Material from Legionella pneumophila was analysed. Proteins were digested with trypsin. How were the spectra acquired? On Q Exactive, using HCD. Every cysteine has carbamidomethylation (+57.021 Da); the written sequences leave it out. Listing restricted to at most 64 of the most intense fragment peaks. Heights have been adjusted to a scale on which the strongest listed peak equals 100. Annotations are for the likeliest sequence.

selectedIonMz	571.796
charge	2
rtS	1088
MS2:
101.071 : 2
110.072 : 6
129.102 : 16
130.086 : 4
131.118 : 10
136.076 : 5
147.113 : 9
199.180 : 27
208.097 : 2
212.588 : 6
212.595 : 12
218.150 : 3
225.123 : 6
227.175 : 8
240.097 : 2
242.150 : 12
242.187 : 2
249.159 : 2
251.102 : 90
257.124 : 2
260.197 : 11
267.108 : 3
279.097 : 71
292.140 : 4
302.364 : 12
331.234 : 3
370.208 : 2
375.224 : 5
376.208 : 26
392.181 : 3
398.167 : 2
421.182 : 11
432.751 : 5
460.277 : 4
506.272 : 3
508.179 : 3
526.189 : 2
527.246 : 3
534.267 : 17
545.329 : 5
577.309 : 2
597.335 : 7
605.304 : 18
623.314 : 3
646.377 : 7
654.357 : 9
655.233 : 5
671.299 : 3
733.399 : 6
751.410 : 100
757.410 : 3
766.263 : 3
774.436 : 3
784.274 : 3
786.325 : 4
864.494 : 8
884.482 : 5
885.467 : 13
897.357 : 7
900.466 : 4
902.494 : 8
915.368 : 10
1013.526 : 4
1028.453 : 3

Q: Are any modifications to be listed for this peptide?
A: No, there is none to report.

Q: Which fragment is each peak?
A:
| m/z | ion |
|---|---|
| 147.113 | y1 |
| 218.150 | y2 |
| 331.234 | y3 |
| 460.277 | y4 |
| 597.335 | y5 |
| 654.357 | y6 |
| 751.410 | y7 |
| 376.208 | y7 2+ |
| 864.494 | y8 |
| 432.751 | y8 2+ |
| 279.097 | b2 |
| 392.181 | b3 |
| 129.102 | y1-H2O |
| 130.086 | y1-NH3 |
| 733.399 | y7-H2O |
| 251.102 | a2 |
| 267.108 | internal HE |
| 292.140 | internal PGH |
| 421.182 | internal PGHE |
| 534.267 | internal PGHEL |
| 605.304 | internal PGHELA |
| 110.072 | Imm-H |
| 136.076 | Imm-Y |

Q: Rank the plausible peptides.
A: DYLPGHELAK [99%]

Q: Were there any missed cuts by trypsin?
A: It has none.

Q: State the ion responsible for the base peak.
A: Identity of m/z 751.410: y7 - the last 7 residues (PGHELAK), charge 1+.